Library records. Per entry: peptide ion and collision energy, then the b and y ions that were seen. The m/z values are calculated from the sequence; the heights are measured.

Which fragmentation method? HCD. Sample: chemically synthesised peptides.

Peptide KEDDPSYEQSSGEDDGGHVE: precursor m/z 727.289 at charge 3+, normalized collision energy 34
148.06 16 y1
247.13 8 y2
258.14 7 b2
336.65 3 b6++
373.17 20 b3
384.19 45 y3
441.21 15 y4
457.68 3 y9++
482.70 13 b8++
488.20 76 b4
498.23 49 y5
501.19 4 y10++
546.73 4 b9++
585.25 7 b5
590.24 5 b10++
613.26 35 y6
672.28 89 b6
728.28 60 y7
835.35 100 b7
857.33 20 y8
914.35 60 y9
964.39 55 b8
1001.38 40 y10
1088.41 33 y11
1092.45 15 b9
1179.48 4 b10
1216.47 3 y12

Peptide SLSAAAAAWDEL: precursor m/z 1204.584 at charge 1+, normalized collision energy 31
201.12 20 b2
261.14 12 y2
288.16 16 b3
359.19 20 b4
376.17 14 y3
430.23 55 b5
501.27 70 b6
562.25 20 y4
572.30 100 b7
643.34 48 b8
829.42 25 b9
1073.49 14 b11

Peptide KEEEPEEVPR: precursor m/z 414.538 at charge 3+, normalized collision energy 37
136.59 7 y2++
175.12 66 y1
258.14 18 b2
272.17 100 y2
363.69 3 y6++
371.24 47 y3
387.19 16 b3
500.28 78 y4
516.23 40 b4
613.28 7 b5
629.33 20 y5
726.38 3 y6
742.33 6 b6
871.37 2 b7

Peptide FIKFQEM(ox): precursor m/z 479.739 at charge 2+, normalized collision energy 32
166.05 83 y1
261.16 10 b2
295.10 15 y2
389.25 6 b3
423.15 7 y3
536.32 6 b4
570.22 10 y4
664.38 5 b5
698.32 100 y5
793.42 9 b6
811.40 20 y6

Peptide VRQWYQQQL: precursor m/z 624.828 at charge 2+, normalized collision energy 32
132.10 10 y1
256.18 17 b2
260.16 13 y2
285.66 3 b4++
367.19 8 b5++
384.24 15 b3
388.22 3 y3
431.22 16 b6++
495.25 10 b7++
559.28 8 b8++
570.31 59 b4
733.38 92 b5
861.44 100 b6
989.50 52 b7
1117.55 7 b8
1149.58 1 y8

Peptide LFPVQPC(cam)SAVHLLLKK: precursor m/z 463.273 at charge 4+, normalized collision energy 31
147.11 29 y1
261.16 42 b2
275.21 21 y2
358.21 27 b3
376.26 14 y6++
388.29 11 y3
422.58 33 y11+++
425.80 9 y7++
457.28 21 b4
461.32 7 y8++
501.38 13 y4
504.83 27 y9++
530.64 10 y14+++
584.85 30 y10++
585.34 22 b5
614.46 19 y5
633.37 100 y11++
751.52 24 y6
850.59 9 y7
921.62 5 y8
1008.66 22 y9
1168.69 8 y10
1265.74 2 y11

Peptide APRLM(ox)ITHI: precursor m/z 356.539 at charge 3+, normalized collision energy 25
132.10 6 y1
269.16 14 y2
293.16 2 b5++
370.21 7 y3
372.21 2 y6++
438.28 3 b4
450.26 16 y7++
483.29 5 y4
498.79 100 y8++
585.32 2 b5
630.33 1 y5
743.41 1 y6
799.45 2 b7

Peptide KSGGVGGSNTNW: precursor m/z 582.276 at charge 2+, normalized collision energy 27
205.10 66 y1
216.13 3 b2
273.16 3 b3
319.14 30 y2
330.18 3 b4
372.69 2 b9++
420.19 4 y3
423.21 14 b10++
429.25 30 b5
480.23 6 b11++
486.27 8 b6
534.23 2 y4
630.32 11 b8
678.28 1 y6
735.31 6 y7
744.36 31 b9
845.41 47 b10
948.42 2 y10
959.45 100 b11

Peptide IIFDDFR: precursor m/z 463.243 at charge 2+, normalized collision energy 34
175.12 10 y1
227.18 11 b2
322.19 100 y2
437.21 21 y3
552.24 11 y4
699.31 87 y5
812.39 18 y6

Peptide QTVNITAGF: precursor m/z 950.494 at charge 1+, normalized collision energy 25
230.11 17 b2
294.14 19 y3
329.18 25 b3
395.19 32 y4
443.22 86 b4
556.31 100 b5
622.32 73 y6
657.36 44 b6
728.39 40 b7
785.42 17 b8

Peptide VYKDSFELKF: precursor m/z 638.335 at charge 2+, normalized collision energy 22
166.09 22 y1
263.14 36 b2
294.18 38 y2
407.27 23 y3
506.26 16 b4
507.27 85 y8++
555.80 60 b9++
588.80 56 y9++
770.41 15 y6
869.40 35 b7
885.44 51 y7
982.49 100 b8
1013.53 75 y8
1176.59 11 y9

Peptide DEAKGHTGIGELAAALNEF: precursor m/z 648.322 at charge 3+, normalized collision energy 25
166.09 39 y1
245.08 6 b2
295.13 8 y2
316.11 3 b3
409.17 9 y3
455.22 2 b9++
483.74 1 b10++
522.26 2 y4
548.26 6 b11++
593.29 22 y5
604.80 8 b12++
638.29 1 b6
640.32 28 b13++
675.84 51 b14++
711.35 100 b15++
767.90 41 b16++
824.92 36 b17++
889.44 32 b18++
909.44 2 b9

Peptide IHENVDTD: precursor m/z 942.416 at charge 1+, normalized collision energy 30
251.15 100 b2
380.19 82 b3
494.24 47 b4
593.30 54 b5
708.33 37 b6
809.38 7 b7
829.33 27 y7